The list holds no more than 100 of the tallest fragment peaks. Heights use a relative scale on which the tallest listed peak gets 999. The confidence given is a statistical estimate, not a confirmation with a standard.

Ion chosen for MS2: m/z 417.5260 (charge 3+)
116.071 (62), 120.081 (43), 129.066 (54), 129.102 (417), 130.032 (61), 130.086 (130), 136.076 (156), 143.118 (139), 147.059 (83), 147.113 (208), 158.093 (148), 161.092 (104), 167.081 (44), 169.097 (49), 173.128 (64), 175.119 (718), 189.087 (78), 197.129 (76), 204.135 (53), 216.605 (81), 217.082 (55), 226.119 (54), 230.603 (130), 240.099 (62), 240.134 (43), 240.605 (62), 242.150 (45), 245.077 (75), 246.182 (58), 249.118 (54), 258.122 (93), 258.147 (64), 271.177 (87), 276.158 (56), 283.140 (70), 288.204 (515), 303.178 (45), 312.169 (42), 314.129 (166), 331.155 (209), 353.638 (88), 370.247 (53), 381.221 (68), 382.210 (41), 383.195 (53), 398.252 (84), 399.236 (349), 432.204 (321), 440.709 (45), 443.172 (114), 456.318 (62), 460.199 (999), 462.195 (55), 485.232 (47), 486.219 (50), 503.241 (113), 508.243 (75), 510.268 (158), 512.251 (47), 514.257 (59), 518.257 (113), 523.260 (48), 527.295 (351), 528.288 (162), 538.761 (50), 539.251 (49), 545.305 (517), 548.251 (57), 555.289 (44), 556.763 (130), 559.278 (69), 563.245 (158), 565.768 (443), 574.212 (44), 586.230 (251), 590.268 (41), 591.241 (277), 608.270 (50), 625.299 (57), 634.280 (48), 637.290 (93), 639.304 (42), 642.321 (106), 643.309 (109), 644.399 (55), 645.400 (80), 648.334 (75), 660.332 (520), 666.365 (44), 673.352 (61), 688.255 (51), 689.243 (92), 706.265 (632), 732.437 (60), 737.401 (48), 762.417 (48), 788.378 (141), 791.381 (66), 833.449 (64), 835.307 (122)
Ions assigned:
175.12: y1
288.20: y2
545.31: y4
660.33: y5
791.38: y6
538.76: y8^2
331.16: b2
460.20: b3
230.60: b3^2
591.24: b4
706.27: b5
353.64: b5^2
835.31: b6
158.09: y1-17
271.18: y2-17
398.25: y3-18
399.24: y3-17
527.30: y4-18
642.32: y5-18
643.31: y5-17
314.13: b2-17
443.17: b3-17
574.21: b4-17
688.26: b5-18
689.24: b5-17
147.06: a1
432.20: a3
563.25: a4
217.08: internal DE-28
242.15: internal QI
245.08: internal DE
486.22: internal DEQI
Sequence: C(pam)REMDEQIR (confidence 0.90)
Elemental formula: C48H83N17O18S2
Theoretical neutral mass: 1249.5543 Da
Error: +1.5 ppm
Intensity explained: 56%
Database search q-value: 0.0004
Residues the ladder does not order: none

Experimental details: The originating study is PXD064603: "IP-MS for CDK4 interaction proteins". The origin of the sample is Homo sapiens. Conditions of this sample: strain: HEK-293T; material: cells; genotype: Flag-CDK4 overexpression; treatment: anti-Flag immunoprecipitation; time: 48 h after transfection; extract: Flag M2-agarose pull-down, SDS-PAGE. The proteins underwent trypsin digestion. For these measurements the instrument was Orbitrap Fusion Lumos and fragmentation was done by HCD.